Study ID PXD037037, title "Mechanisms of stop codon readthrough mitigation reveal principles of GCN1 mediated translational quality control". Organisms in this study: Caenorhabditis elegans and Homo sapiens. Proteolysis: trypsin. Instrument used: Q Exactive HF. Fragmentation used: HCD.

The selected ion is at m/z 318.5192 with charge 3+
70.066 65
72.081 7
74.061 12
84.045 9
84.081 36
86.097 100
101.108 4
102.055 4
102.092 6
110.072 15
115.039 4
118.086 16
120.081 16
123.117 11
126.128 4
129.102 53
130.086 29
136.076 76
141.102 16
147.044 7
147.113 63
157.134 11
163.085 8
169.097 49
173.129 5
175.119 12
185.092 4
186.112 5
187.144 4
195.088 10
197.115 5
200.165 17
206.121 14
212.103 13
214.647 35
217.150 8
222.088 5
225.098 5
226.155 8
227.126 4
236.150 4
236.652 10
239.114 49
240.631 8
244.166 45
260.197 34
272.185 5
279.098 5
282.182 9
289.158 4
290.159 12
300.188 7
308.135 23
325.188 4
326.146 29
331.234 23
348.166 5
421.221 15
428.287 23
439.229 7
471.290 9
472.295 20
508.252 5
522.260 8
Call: THSLSPALK
Confidence: near certain, 99%
Explained intensity: 62%; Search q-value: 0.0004; Protein match: Probable voltage-dependent anion-selective channel (vdac-1, Q21752); Observed mass: 952.536 Da
Explained peaks:
70.066 immonium P
74.061 y1 2+
84.081 immonium K-NH3
86.097 immonium L/I
101.108 immonium K
110.072 immonium H
129.102 y1-H2O
130.086 y1-NH3
141.102 int(PA-CO)
147.113 y1
169.097 int(PA)
185.092 int(SP)
214.647 y4 2+
225.098 int(HS)
239.114 b2
260.197 y2
282.182 int(PAL)
308.135 b3-H2O
326.146 b3
331.234 y3
421.221 b4-H2O
428.287 y4
439.229 b4
508.252 b5-H2O